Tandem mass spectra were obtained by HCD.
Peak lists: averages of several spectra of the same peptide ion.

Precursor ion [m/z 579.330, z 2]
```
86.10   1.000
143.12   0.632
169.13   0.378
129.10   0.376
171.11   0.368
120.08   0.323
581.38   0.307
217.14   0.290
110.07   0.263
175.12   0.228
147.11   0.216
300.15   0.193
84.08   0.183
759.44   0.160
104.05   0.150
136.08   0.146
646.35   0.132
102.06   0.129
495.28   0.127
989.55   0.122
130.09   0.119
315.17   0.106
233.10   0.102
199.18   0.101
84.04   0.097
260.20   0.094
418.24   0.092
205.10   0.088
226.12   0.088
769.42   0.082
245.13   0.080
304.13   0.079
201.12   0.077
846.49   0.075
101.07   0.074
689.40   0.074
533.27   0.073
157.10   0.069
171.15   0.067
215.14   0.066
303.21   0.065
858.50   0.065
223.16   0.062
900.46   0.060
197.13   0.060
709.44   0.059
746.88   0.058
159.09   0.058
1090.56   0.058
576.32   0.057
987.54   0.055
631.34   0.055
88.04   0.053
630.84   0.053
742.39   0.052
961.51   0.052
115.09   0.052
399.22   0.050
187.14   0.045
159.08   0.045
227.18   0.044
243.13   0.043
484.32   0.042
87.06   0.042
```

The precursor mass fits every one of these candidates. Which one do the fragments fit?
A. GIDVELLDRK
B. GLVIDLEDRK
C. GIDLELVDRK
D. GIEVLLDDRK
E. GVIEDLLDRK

Answer: D
Looking at matched b and y ions, we get 5 for A, 5 for B, 7 for C, 11 for D and 6 for E.

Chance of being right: 0.99
Peak assignments: {"y1": 147.11, "y2": 303.21, "y3": 418.24, "y4": 533.27, "y5": 646.35, "y6": 759.44, "y7": 858.50, "y8": 987.54, "b2": 171.11, "b3": 300.15, "b4": 399.22, "y1-H2O": 129.10, "y1-NH3": 130.09, "y5-NH3++": 315.17, "a2": 143.12, "E-H2O immonium": 84.04, "K-NH3 immonium": 84.08, "L/I immonium": 86.10, "D immonium": 88.04, "E immonium": 102.06}